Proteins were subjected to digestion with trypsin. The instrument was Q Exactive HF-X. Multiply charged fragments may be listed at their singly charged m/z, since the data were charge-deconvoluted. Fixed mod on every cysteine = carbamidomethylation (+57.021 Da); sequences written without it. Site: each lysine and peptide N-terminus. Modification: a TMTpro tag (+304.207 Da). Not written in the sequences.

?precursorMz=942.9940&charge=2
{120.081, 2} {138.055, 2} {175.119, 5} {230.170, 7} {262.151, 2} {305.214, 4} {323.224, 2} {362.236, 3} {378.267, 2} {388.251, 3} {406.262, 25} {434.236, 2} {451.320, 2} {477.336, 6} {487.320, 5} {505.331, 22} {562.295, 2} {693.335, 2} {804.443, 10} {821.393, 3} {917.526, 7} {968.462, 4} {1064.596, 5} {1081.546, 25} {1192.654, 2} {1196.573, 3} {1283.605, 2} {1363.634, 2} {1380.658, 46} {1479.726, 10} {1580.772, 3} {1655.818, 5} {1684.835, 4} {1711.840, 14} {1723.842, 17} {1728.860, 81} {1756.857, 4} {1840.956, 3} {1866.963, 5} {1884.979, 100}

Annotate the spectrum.
175.119 y1, 262.151 y2, 434.236 y4, 562.295 y5, 693.335 y6, 821.393 y7, 968.462 y8, 1081.546 y9, 1196.573 y10, 1283.605 y11, 1380.658 y12, 1479.726 y13, 406.262 b1, 505.331 b2, 804.443 b5, 917.526 b6, 1064.596 b7, 1192.654 b8, 1363.634 y12-NH3, 487.320 b2-H2O, 378.267 a1, 477.336 a2, 1884.979 prec, 120.081 imm. F, 305.214 whole tag

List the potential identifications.
  TVPSDIFQMQATSR	99%

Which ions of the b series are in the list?
b1, b2, b5, b6, b7 and b8.

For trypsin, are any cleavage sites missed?
None.